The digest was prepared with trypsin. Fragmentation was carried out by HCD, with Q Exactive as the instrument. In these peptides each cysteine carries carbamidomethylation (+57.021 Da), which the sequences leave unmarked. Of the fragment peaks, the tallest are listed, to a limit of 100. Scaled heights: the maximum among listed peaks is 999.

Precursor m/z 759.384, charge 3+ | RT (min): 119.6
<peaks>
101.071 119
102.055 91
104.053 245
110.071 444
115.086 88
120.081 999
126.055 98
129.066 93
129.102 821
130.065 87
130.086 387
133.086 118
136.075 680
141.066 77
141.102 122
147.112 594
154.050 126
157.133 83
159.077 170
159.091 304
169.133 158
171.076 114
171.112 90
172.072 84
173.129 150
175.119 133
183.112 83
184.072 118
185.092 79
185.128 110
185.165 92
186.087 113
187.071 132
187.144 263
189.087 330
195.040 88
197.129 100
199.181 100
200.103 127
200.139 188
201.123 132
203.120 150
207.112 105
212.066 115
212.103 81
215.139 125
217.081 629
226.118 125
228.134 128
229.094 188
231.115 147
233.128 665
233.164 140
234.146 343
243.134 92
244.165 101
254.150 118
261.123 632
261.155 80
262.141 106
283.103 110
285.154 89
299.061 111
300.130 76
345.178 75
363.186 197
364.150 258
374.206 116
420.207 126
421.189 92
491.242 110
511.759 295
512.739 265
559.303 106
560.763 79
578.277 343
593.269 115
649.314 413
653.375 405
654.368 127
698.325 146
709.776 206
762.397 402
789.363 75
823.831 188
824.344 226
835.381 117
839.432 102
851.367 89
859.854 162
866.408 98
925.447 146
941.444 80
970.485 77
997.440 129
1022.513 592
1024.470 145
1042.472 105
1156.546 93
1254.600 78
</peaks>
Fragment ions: y1 +K 147.112 | y2 +S 234.146 | y3 +E 363.186 | y4 +G 420.207 | y5 +A 491.242 | y6 +S 578.277 | y7 +A 649.314 | y8 +I 762.397 | y9 +Y 925.447 | y10 +P 1022.513 | y10^2+ 511.759 | b2 +NN 229.094 | b3 +A 300.130 | b8 941.444 | b9 +T 1042.472 | y1-H2O 129.102 | y1-NH3 130.086 | y3-H2O 345.178 | b2-NH3 212.066 | b3-NH3 283.103 | b9-H2O 1024.470 | b9-H2O^2+ 512.739 | internal-PYI 374.206 | Imm-E 102.055 | Imm-M 104.053 | Imm-H 110.071 | Imm-Y 136.075
First choice: NNAMLM[Oxidation]HLTLVPYIASAGESK
Confidence: possible
Other possibilities: NNAM[Oxidation]LMHLTLVPYIASAGESK, possible
Neutral mass: 2275.130 Da